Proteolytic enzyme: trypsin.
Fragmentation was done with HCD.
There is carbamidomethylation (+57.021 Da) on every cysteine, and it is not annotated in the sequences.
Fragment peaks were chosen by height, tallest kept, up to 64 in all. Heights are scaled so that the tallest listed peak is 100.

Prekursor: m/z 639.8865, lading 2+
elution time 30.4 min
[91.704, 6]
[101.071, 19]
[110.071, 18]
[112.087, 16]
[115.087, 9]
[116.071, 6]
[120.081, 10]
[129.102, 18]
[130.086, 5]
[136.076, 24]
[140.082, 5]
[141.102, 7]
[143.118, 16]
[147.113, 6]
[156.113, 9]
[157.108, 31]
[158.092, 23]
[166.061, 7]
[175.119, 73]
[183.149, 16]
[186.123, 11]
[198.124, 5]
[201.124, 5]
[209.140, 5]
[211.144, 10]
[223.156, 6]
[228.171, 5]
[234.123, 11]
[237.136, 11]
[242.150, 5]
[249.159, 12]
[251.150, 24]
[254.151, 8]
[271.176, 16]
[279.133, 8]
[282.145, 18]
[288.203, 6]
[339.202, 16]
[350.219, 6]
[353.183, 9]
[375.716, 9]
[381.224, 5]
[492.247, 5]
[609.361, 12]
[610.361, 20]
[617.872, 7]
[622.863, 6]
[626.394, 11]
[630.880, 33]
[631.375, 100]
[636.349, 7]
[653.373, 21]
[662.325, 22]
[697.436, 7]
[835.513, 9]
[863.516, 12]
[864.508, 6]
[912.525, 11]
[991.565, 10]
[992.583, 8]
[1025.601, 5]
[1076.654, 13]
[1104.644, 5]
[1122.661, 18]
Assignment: RPLNTAPIQLR - 99%
PTMs: none
Precursor mass error: +1.3 ppm
Intensity explained: 59%
Backbone bonds with an ion: 9 of 10
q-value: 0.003
Observed mass: 1277.758 Da
Order not shown by the fragments: N4-T5
Assigned peaks:
[91.704, 6] "unassigned"
[101.071, 19] "Q immonium"
[110.071, 18] "unassigned"
[112.087, 16] "R-NH3 immonium"
[115.087, 9] "unassigned"
[116.071, 6] "unassigned"
[120.081, 10] "unassigned"
[129.102, 18] "unassigned"
[130.086, 5] "unassigned"
[136.076, 24] "unassigned"
[140.082, 5] "unassigned"
[141.102, 7] "unassigned"
[143.118, 16] "unassigned"
[147.113, 6] "unassigned"
[156.113, 9] "unassigned"
[157.108, 31] "y_1-H2O"
[158.092, 23] "y_1-NH3"
[166.061, 7] "unassigned"
[175.119, 73] "y_1"
[183.149, 16] "internal PL-CO"
[186.123, 11] "unassigned"
[198.124, 5] "unassigned"
[201.124, 5] "unassigned"
[209.140, 5] "unassigned"
[211.144, 10] "internal PL"
[223.156, 6] "unassigned"
[228.171, 5] "unassigned"
[234.123, 11] "unassigned"
[237.136, 11] "b_2-NH3"
[242.150, 5] "internal IQ"
[249.159, 12] "unassigned"
[251.150, 24] "unassigned"
[254.151, 8] "unassigned"
[271.176, 16] "y_2-NH3"
[279.133, 8] "unassigned"
[282.145, 18] "unassigned"
[288.203, 6] "y_2"
[339.202, 16] "internal PIQ"
[350.219, 6] "b_3-NH3"
[353.183, 9] "unassigned"
[375.716, 9] "b_7²⁺"
[381.224, 5] "unassigned"
[492.247, 5] "unassigned"
[609.361, 12] "unassigned"
[610.361, 20] "unassigned"
[617.872, 7] "unassigned"
[622.863, 6] "unassigned"
[626.394, 11] "y_5"
[630.880, 33] "p-H2O²⁺"
[631.375, 100] "p-NH3²⁺"
[636.349, 7] "b_6-NH3"
[653.373, 21] "b_6"
[662.325, 22] "unassigned"
[697.436, 7] "y_6"
[835.513, 9] "a_8"
[863.516, 12] "b_8"
[864.508, 6] "unassigned"
[912.525, 11] "y_8"
[991.565, 10] "b_9"
[992.583, 8] "unassigned"
[1025.601, 5] "y_9"
[1076.654, 13] "a_10"
[1104.644, 5] "b_10"
[1122.661, 18] "y_10"